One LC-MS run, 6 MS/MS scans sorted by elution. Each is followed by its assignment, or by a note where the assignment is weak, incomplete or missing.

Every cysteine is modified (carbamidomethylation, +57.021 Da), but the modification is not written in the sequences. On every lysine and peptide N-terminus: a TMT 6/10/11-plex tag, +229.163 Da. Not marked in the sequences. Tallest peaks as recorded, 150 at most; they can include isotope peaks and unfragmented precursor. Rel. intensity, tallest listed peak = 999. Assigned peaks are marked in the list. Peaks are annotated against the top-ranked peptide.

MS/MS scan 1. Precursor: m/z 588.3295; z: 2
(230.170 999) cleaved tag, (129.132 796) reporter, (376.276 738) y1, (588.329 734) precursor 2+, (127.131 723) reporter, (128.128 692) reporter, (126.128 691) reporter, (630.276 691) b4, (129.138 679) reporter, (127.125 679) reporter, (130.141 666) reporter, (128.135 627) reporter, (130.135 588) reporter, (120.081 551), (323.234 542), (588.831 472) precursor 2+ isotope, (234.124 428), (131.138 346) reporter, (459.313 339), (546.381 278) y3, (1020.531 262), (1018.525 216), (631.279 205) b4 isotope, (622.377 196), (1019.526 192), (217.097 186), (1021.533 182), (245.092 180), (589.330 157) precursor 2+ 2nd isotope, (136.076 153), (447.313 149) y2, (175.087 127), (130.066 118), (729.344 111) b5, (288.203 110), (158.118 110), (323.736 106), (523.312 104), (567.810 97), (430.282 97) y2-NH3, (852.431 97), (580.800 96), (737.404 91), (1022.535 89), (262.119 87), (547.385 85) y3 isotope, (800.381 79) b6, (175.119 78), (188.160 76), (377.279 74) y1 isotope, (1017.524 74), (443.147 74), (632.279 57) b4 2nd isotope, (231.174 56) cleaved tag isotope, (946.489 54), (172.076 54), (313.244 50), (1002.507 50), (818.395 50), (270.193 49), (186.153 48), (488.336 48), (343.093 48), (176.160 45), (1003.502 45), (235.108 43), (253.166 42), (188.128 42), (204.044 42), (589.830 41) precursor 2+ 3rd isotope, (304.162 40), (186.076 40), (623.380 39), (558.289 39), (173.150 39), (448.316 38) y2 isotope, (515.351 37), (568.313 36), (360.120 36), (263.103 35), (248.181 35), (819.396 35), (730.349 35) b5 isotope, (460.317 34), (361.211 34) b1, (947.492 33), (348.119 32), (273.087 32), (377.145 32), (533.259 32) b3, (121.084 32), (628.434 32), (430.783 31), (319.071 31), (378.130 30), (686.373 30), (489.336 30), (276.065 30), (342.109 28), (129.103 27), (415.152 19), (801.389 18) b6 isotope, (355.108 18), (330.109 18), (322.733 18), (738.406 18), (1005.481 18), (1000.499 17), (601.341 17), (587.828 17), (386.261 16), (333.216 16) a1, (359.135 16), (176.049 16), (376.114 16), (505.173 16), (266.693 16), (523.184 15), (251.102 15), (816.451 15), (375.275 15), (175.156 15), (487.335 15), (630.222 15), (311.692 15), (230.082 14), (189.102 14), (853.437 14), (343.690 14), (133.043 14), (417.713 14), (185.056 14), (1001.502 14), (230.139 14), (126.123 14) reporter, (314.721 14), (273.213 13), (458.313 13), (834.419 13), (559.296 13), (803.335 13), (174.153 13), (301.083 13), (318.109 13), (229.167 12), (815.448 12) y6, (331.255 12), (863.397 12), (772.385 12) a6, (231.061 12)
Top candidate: MDGD(-18.01)VAK (85%); or MD(-18.01)GDVAK (5%)
Same sequence; the site is what is uncertain.
PTMs: dehydration on D4
Elemental formula: C45[13C]8H88N10[15N]2O15S
Error: +1.9 ppm
Bonds covered: 5 of 6
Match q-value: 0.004

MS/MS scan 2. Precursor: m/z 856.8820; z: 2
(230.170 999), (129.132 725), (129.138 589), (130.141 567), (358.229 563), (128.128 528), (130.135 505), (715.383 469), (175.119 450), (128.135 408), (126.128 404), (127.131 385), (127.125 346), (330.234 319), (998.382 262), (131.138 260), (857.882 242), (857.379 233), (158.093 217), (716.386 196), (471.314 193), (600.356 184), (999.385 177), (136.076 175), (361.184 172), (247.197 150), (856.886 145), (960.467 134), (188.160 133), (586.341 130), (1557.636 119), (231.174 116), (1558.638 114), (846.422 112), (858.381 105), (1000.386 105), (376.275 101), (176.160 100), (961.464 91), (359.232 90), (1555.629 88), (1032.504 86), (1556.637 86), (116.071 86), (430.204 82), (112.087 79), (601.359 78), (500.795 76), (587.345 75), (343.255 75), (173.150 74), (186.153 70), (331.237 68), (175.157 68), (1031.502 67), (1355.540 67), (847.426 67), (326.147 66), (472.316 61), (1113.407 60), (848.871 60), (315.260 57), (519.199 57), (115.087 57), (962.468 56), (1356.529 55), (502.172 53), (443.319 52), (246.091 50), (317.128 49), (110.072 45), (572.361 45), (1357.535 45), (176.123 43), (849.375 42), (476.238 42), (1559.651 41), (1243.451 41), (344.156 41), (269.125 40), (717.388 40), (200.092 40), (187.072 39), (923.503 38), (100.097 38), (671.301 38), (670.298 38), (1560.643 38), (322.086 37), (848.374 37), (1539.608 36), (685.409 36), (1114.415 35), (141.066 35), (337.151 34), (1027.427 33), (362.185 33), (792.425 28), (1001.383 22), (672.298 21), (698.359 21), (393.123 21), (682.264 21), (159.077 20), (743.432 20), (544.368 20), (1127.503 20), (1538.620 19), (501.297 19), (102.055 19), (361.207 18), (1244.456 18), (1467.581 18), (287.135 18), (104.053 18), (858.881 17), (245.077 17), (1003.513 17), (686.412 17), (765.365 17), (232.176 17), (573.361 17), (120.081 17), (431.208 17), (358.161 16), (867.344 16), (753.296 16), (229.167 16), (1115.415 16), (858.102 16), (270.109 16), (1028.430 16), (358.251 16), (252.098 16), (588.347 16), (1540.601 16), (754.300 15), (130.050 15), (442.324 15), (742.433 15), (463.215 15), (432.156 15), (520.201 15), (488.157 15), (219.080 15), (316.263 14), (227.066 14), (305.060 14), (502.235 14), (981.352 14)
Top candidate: no peptide assigned

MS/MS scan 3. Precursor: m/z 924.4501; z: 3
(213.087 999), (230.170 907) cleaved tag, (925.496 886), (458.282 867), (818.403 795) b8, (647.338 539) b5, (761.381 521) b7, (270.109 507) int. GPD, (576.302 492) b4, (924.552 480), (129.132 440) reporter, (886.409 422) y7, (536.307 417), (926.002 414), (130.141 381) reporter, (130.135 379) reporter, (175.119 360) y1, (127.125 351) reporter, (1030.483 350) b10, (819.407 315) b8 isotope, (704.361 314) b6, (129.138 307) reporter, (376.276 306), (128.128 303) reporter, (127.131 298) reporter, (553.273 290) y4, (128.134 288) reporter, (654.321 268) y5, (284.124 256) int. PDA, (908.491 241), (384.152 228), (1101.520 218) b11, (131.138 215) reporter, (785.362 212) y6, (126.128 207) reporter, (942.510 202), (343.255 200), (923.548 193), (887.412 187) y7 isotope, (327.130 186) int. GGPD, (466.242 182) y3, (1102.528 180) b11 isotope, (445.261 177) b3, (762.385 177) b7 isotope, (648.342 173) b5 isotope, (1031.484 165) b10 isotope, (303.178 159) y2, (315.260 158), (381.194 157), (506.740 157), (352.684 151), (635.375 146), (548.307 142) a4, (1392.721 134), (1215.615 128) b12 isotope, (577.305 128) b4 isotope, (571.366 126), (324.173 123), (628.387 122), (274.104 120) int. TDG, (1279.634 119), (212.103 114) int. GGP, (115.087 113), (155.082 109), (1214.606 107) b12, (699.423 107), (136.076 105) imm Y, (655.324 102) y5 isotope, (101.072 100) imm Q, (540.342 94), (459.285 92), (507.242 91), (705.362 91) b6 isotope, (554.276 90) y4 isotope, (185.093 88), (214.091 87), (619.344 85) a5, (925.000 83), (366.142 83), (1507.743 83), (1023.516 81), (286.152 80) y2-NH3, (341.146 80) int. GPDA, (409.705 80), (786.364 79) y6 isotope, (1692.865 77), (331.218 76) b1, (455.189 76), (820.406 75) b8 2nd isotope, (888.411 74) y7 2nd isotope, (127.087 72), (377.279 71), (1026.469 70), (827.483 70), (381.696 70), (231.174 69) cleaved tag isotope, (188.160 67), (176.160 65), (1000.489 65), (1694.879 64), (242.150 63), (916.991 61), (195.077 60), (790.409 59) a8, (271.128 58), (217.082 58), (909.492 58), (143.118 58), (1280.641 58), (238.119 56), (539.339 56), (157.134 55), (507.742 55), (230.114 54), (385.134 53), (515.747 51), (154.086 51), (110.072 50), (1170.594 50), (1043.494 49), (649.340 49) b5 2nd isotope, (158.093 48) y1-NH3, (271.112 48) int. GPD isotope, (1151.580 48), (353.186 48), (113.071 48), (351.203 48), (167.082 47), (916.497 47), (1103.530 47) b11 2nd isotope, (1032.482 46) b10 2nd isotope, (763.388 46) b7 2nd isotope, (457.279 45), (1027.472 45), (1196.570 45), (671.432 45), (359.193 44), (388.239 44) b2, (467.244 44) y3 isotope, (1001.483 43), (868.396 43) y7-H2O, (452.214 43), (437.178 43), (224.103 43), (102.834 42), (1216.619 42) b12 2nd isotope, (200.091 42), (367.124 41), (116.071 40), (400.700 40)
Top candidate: TGGMAGGGPDALQ(+0.98)TDGLRTMTSYQR (65%); or TGGMAGGGPDALQTDGLRTMTSYQR via the M+1 peak (25%)
The extra dalton could be deamidation or an isotope peak.
Source protein: Synaptopodin-2 (Synpo2, Q91YE8)

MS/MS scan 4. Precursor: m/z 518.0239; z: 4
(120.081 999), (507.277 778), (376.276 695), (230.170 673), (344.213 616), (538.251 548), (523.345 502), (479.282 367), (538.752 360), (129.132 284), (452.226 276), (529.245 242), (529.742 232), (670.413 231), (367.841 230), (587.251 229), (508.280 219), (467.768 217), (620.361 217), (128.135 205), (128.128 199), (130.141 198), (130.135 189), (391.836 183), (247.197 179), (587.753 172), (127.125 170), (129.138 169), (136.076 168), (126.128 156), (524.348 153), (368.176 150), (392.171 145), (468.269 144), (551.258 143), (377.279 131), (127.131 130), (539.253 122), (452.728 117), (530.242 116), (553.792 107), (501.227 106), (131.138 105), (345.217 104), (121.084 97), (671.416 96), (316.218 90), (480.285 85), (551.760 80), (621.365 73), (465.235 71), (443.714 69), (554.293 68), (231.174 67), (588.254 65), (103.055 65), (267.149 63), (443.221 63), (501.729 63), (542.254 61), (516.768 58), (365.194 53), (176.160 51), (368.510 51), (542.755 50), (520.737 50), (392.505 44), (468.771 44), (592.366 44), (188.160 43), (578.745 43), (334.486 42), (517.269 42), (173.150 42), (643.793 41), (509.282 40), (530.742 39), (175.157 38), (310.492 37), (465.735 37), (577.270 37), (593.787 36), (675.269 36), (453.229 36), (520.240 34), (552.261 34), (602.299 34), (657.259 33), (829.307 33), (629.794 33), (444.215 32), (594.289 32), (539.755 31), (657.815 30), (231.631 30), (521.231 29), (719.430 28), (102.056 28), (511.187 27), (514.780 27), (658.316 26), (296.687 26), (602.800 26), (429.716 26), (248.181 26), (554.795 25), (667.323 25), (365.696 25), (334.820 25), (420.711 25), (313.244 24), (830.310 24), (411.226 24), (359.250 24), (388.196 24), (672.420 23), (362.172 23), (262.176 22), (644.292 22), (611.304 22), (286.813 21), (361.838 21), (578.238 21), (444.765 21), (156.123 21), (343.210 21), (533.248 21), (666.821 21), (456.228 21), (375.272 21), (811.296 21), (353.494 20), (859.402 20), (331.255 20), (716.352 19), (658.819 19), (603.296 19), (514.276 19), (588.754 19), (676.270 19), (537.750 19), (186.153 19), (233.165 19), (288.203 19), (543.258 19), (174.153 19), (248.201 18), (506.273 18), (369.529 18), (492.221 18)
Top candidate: unknown

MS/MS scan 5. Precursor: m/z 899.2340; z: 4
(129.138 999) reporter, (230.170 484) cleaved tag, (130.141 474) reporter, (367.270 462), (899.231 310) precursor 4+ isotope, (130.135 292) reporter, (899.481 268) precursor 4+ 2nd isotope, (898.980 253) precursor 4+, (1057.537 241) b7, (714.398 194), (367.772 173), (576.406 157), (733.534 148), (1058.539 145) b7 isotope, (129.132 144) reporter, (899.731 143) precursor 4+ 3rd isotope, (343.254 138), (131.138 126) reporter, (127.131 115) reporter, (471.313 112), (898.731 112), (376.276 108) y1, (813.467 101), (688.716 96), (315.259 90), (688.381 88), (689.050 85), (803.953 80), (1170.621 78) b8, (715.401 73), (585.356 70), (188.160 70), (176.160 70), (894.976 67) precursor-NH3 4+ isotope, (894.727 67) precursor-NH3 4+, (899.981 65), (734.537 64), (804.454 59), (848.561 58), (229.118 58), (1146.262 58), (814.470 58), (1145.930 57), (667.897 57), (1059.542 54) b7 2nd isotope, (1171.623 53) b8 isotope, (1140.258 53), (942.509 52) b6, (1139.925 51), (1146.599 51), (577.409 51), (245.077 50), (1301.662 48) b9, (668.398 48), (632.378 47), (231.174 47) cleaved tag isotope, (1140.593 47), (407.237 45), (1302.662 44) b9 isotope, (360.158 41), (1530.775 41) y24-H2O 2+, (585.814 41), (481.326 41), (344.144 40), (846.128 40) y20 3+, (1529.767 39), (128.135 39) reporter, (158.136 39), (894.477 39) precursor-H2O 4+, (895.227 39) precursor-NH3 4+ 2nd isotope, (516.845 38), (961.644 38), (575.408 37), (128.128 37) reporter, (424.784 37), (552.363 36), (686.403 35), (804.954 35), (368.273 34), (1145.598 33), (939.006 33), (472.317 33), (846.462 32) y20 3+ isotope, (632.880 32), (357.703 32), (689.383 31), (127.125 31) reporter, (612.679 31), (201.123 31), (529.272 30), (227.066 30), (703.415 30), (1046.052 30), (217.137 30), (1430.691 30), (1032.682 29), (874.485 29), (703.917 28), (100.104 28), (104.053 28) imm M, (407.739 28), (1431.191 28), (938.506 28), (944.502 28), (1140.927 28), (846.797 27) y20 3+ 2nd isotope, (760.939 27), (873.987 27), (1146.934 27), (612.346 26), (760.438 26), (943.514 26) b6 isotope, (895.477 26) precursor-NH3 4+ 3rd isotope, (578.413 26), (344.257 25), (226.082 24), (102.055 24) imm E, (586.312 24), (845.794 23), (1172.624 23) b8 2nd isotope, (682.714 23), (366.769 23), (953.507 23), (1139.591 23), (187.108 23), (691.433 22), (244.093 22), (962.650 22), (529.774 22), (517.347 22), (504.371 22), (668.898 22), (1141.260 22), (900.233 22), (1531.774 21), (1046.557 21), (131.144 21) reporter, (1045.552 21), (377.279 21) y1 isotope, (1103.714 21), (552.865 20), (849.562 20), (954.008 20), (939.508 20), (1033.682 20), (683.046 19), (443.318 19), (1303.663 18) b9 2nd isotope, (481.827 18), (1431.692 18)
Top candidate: AITYTYDLMAN(+0.98)LAFIRGQLENAEQLFK via the M+1 peak (20%); or AITYTYDLMANLAFIRGQLEN(+0.98)AEQLFK via the M+1 peak (20%); or AITYTYDLMANLAFIRGQLENAEQ(+0.98)LFK via the M+1 peak (10%); or AITYTYDLMANLAFIRGQ(+0.98)LENAEQLFK via the M+1 peak (5%)

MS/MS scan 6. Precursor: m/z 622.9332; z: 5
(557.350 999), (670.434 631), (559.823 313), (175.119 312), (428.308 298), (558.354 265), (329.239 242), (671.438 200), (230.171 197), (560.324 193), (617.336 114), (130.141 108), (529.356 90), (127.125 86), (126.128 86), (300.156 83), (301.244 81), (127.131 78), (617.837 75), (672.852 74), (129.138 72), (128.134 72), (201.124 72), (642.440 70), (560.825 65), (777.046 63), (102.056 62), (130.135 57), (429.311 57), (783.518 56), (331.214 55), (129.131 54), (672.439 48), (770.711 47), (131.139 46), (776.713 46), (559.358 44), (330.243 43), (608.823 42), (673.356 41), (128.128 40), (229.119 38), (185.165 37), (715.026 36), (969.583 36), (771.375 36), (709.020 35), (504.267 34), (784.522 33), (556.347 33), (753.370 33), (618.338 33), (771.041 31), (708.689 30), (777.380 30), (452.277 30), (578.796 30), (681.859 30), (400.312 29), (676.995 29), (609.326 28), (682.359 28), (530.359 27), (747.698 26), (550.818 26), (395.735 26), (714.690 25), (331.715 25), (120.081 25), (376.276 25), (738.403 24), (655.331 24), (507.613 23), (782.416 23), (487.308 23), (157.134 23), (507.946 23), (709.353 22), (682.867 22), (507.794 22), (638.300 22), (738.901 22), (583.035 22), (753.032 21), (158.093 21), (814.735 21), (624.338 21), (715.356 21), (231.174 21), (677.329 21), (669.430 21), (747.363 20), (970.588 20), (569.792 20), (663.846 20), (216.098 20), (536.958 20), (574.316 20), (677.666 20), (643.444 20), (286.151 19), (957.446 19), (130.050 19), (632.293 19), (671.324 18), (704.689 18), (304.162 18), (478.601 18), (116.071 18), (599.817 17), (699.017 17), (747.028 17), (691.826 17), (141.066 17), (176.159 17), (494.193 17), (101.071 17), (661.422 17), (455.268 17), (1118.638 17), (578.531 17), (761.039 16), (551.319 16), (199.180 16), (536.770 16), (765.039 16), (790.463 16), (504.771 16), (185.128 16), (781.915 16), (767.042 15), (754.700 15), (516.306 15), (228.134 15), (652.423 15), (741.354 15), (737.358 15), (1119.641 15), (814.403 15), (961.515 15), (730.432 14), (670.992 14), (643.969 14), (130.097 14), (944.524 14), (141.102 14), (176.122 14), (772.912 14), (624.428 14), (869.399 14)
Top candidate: unassigned

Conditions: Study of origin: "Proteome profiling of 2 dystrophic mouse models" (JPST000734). Material from Mus musculus was analysed. The sample: strain: C57BL/6 background; material: tibialis anterior muscle; health: mixed: healthy and Duchenne muscular dystrophy models; multiplexed genotypes: wild type, mdx, mdx52 (3 mice each); fraction: IEF fraction 23. The digest was prepared with trypsin. The mass spectrometer used was Q Exactive, with HCD as the fragmentation method.